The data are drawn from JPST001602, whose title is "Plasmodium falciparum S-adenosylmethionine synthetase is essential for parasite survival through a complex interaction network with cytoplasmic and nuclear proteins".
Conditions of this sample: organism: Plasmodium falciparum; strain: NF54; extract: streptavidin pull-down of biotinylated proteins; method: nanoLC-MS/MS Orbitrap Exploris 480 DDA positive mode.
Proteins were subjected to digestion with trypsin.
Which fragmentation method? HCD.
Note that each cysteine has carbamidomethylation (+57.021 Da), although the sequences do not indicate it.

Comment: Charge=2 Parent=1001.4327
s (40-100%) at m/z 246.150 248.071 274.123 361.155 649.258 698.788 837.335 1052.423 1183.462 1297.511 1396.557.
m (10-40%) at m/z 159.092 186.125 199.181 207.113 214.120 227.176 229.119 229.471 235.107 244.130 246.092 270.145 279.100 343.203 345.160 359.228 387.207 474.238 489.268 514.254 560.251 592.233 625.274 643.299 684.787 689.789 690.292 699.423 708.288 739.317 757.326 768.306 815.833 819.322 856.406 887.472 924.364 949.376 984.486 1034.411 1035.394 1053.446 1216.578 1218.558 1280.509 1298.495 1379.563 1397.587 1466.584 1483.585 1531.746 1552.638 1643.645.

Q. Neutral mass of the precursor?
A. With 1.00728 as the proton mass, (m/z − 1.00728) × 2 = 2000.851 Da.

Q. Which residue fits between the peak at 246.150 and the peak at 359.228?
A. Observed 113.078, residue mass 113.084, matched to leucine or isoleucine (L/I).

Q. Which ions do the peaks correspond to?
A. 246.150: y2, 359.228: y3, 235.107: b2, 708.288: b6, 837.335: b7, 924.364: b8, 1052.423: b9, 1183.462: b10, 592.233: b10++, 1297.511: b11, 649.258: b11++, 1396.557: b12, 698.788: b12++, 1483.585: b13, 1643.645: b14, 229.119: y2-NH3, 819.322: b7-H2O, 1034.411: b9-H2O, 1035.394: b9-NH3, 1379.563: b12-NH3, 689.789: b12-H2O++, 690.292: b12-NH3++, 1466.584: b13-NH3, 207.113: a2, 186.125: int(NV-CO), 199.181: int(LL-CO), 214.120: int(NV), 227.176: int(LL), 244.130: int(DK), 246.092: int(MN), 248.071: int(SC), 274.123: int(CL), 345.160: int(MNV), 361.155: int(SCL), 387.207: int(CLL), 474.238: int(SCLL)

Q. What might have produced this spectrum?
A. SFDKDDESQMNVSCLLN
How sure: high, 99%

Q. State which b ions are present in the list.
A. b2, b6, b7, b8, b9, b10, b11, b12, b13 and b14.

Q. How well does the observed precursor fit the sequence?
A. The theoretical value, m/z 1001.4301, yields a relative error of +2.6 ppm.